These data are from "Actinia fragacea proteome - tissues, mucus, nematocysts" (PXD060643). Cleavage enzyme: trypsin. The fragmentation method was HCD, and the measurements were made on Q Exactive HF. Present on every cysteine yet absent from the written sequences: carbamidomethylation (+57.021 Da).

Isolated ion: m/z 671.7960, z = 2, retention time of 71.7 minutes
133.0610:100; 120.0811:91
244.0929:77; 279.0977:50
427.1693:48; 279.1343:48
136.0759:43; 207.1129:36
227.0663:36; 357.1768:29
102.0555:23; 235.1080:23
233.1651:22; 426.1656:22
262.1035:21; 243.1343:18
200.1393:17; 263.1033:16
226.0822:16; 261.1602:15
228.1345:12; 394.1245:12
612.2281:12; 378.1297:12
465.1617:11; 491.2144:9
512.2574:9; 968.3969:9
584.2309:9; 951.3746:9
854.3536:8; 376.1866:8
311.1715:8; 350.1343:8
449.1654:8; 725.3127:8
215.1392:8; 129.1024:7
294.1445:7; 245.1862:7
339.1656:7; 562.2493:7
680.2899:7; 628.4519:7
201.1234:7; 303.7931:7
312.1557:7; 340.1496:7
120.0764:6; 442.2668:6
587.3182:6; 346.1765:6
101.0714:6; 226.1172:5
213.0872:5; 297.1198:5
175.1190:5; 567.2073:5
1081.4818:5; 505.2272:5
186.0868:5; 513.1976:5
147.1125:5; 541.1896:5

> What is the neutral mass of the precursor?
The calculation (m/z − 1.00728) × 2 returns 1341.577 Da.

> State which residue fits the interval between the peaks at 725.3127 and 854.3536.
Delta = 129.0409; match: glutamate (E) (residue mass 129.0426).

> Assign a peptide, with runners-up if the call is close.
AYDDFLENIEN (confidence 99%)

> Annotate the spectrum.
102.0555 [imm E], 120.0811 [imm F], 133.0610 [y1], 136.0759 [imm Y], 200.1393 [internal NI-CO], 207.1129 [a2], 215.1392 [internal LE-CO], 228.1345 [internal NI], 233.1651 [internal FL-CO], 235.1080 [b2], 243.1343 [internal LE], 244.0929 [y2-H2O], 261.1602 [internal FL], 262.1035 [y2], 263.1033 [internal DF], 279.0977 [internal YD], 350.1343 [b3], 357.1768 [y3-H2O], 376.1866 [internal DFL], 378.1297 [internal DDF], 394.1245 [internal YDD], 465.1617 [b4], 491.2144 [internal DDFL], 505.2272 [internal DFLE], 541.1896 [internal YDDF], 584.2309 [a5], 612.2281 [b5], 725.3127 [b6], 854.3536 [b7], 951.3746 [b8-NH3], 968.3969 [b8], 1081.4818 [b9]